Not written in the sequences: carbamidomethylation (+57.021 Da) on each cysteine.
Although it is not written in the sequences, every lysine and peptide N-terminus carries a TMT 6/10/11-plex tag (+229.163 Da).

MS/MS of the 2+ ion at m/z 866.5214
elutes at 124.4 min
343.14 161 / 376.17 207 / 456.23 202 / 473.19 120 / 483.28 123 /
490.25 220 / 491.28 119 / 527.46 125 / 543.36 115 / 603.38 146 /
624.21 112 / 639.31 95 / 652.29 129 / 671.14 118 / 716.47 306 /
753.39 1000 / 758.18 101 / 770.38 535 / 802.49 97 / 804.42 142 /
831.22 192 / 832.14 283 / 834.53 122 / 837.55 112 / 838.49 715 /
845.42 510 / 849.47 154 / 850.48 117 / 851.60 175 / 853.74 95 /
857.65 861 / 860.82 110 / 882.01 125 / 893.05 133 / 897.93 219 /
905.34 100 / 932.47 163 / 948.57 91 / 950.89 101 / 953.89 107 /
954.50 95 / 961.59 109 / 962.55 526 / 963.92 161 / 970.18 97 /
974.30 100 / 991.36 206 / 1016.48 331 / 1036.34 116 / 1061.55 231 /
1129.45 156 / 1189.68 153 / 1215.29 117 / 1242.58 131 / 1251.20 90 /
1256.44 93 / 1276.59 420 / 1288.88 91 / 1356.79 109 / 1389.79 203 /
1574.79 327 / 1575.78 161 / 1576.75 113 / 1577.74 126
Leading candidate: LLSGASEELLNK [90%]
Chemical formula: C71[13C]8H136N16[15N]2O24
Monoisotopic mass: 1731.0184 Da
Error: +5.7 ppm
Share of listed intensity explained: 35%
Backbone bonds with an ion: 9 of 11
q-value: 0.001
Protein: Unconventional myosin-Ib (MYO1B, O43795)
Taxon: Homo sapiens
Observed mass: 1731.028 Da
Cleavage: one end was not made by the enzyme
Order not shown by the fragments: G4-A5, S6-E7
Fragment annotation: 376.17 y1 | 490.25 y2 | 603.38 y3 | 716.47 y4 | 845.42 y5 | 1061.55 y7 | 1189.68 y9 | 1276.59 y10 | 1389.79 y11 | 343.14 b1 | 456.23 b2 | 543.36 b3 | 1016.48 b8 | 1129.45 b9 | 1242.58 b10 | 1356.79 b11 | 473.19 y2-NH3 | 857.65 precursor-H2O²⁺

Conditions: Material from Homo sapiens was analysed. The enzyme used for digestion was trypsin. Acquired on Orbitrap Fusion with CID. MS2 resolution: low (0.5 m/z tolerance).